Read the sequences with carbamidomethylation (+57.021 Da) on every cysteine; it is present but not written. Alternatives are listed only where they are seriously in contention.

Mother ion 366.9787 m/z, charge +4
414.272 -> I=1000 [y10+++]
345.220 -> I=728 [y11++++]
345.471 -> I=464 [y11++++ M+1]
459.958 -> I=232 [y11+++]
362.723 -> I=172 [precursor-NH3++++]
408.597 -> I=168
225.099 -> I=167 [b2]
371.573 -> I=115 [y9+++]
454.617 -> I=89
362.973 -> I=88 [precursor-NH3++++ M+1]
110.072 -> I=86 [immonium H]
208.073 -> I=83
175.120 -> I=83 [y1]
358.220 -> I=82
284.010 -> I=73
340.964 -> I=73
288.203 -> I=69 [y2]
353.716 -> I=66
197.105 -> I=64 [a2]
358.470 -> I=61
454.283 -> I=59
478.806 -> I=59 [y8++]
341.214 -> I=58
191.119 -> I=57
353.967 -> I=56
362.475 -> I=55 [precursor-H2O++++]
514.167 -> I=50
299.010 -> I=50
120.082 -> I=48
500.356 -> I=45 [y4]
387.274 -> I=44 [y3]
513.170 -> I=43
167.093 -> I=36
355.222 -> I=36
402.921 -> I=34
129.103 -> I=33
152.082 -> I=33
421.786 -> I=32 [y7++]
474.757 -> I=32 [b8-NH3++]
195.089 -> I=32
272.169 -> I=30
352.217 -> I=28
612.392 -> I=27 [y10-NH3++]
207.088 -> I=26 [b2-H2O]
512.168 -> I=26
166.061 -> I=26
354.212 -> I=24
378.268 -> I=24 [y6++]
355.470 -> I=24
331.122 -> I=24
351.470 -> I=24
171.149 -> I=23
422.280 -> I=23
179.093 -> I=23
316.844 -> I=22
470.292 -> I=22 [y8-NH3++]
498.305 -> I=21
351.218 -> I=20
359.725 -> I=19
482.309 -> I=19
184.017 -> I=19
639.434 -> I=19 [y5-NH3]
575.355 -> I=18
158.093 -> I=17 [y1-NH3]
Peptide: SHKRNSVRLVIR (99%)
Mods: none
Monoisotopic mass: 1463.8797 Da
Intensity explained: 68%
Bonds covered: 10 of 11
Organism: Homo sapiens
Measured neutral mass: 1463.886 Da
Stretches of unproven order: V7-R8

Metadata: The sample was obtained from Homo sapiens. Digestion protease: trypsin. Fragmentation technique: HCD.